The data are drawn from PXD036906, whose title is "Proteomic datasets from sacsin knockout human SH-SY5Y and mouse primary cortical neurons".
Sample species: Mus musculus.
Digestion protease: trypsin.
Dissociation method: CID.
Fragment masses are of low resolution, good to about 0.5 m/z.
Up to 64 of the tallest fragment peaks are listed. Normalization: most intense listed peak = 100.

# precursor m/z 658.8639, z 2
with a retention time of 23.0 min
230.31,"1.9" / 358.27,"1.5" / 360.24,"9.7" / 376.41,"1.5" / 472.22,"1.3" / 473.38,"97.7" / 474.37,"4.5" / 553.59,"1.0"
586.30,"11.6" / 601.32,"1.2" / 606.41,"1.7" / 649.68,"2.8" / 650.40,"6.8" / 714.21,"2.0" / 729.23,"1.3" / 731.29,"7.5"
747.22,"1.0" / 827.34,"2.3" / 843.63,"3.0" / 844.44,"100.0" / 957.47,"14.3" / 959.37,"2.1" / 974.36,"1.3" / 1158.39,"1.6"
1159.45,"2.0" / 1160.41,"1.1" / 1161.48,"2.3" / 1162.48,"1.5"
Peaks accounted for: 376.41 [y_1 +K[+229.1629]] | 959.37 [y_6] | 473.38 [y_2 or b_2] | 844.44 [y_5 or b_5]
Suggested sequence: [+229.1629]-QDQQDPK[+229.1629]
How sure: 99%
Modifications: a TMT 6/10/11-plex tag on the N-terminus and a TMT 6/10/11-plex tag on K7
Monoisotopic mass: 1315.7138 Da
Bond coverage: 2 of 6
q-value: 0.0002
From protein: Protein PRRC2B (Prrc2b, Q7TPM1)
Location: 91-97
Protein's organism: Mus musculus
Order taken from the database: D2-P6